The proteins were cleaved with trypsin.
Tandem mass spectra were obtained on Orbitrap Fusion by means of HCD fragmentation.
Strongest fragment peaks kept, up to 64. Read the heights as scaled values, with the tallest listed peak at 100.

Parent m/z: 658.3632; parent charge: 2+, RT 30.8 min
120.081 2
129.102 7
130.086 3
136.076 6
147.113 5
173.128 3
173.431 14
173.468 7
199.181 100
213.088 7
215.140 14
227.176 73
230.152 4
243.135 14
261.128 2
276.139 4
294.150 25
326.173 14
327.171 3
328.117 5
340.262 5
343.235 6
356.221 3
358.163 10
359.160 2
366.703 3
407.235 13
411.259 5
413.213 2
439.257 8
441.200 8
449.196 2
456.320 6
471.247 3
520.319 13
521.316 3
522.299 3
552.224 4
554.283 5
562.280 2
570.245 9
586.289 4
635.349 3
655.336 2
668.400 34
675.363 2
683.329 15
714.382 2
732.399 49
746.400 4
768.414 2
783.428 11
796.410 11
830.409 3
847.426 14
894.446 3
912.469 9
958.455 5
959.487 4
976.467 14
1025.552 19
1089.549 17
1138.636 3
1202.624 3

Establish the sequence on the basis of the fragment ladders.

The precursor has m/z 658.3632 and charge 2+, which gives a neutral mass of 1314.712 Da.

y ions: C-terminus first, starting mass water plus a proton (19.018):
y1 147.113: +128.095 = K
y2 294.150: +147.037 = M(+15.99)
y3 407.235: +113.085 = L/I
y4 520.319: +113.084 = L/I
y5 635.349: +115.030 = D
y6 732.399: +97.050 = P
y7 847.426: +115.027 = D
y8 976.467: +129.041 = E
y9 1089.549: +113.082 = L/I
Remainder from the last y ion to MH+: 226.17 = tentatively L/I + L/I

b series, read from the N-terminus, beginning at a proton (1.007):
b2 227.176: +226.169 = tentatively L/I + L/I
b3 340.262: +113.086 = L/I
b(n) 796.410: +456.148 = an unread stretch

That gives [226.169]LEDPDLLM[Oxidation]K; these steps do not settle the rest. I and L are not distinguished.

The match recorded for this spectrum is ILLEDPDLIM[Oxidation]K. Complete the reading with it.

IL weighs 226.168, for the gap of 226.169.
Whole peptide: calculated 1314.710 Da, measured 1314.712.

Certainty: firm
Marked peaks: {"199.181": "a2", "227.176": "b2", "732.399": "y6", "668.400": "y6-CH4SO", "294.150": "y2", "1025.552": "y9-CH4SO", "1089.549": "y9", "243.135": "internal LE", "976.467": "y8", "326.173": "internal PDL", "847.426": "y7", "215.140": "internal LE-CO", "407.235": "y3", "520.319": "y4", "783.428": "y7-CH4SO", "796.410": "b7", "358.163": "internal LED", "912.469": "y8-CH4SO", "441.200": "internal DPDL", "439.257": "internal PDLI", "129.102": "y1-H2O", "213.088": "internal DP", "456.320": "y4-CH4SO", "343.235": "y3-CH4SO", "340.262": "b3", "147.113": "y1", "328.117": "internal DPD", "958.455": "y8-H2O", "586.289": "internal PDLIM[Oxidation]", "230.152": "y2-CH4SO", "276.139": "y2-H2O", "471.247": "internal LLED", "635.349": "y5", "366.703": "y6 2+", "356.221": "internal LLE", "130.086": "y1-NH3", "1138.636": "y10-CH4SO", "830.409": "y7-NH3", "768.414": "a7", "261.128": "internal IM[Oxidation]", "714.382": "y6-H2O"}